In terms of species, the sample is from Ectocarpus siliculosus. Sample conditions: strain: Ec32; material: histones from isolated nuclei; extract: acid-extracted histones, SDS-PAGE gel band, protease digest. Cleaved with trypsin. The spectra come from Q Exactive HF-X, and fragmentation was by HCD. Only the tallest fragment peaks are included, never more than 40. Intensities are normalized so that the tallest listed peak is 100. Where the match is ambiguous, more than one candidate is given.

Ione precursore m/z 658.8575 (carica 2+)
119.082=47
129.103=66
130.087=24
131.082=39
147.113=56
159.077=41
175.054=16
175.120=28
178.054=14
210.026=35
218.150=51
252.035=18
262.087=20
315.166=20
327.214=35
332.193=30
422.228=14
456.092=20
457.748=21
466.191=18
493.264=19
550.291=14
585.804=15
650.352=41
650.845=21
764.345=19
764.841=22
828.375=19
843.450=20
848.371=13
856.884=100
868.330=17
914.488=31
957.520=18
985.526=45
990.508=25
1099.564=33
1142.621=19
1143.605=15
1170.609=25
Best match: AVRPTGFGGAANAK - 0.90
PTMs: none; Calculated mass: 1315.6997 Da; Error: +0.6 ppm; Share of listed intensity explained: 58%; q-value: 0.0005; Species: Ectocarpus siliculosus; Observed mass: 1315.700 Da; Peptide ends: one end was not made by the enzyme; Order not shown by the fragments: A1-R3, P4-G9
Annotation: [(129.103, "y1-H2O"), (130.087, "y1-NH3"), (131.082, "int. TG-CO"), (147.113, "y1"), (159.077, "int. TG"), (218.150, "y2"), (315.166, "y3-NH3"), (327.214, "b3"), (332.193, "y3"), (422.228, "b9^2"), (457.748, "b10^2"), (493.264, "b11^2"), (550.291, "b12^2"), (585.804, "b13^2"), (650.352, "precursor-NH3^2"), (843.450, "b9"), (914.488, "b10"), (985.526, "b11"), (990.508, "y11"), (1099.564, "b12"), (1170.609, "b13")]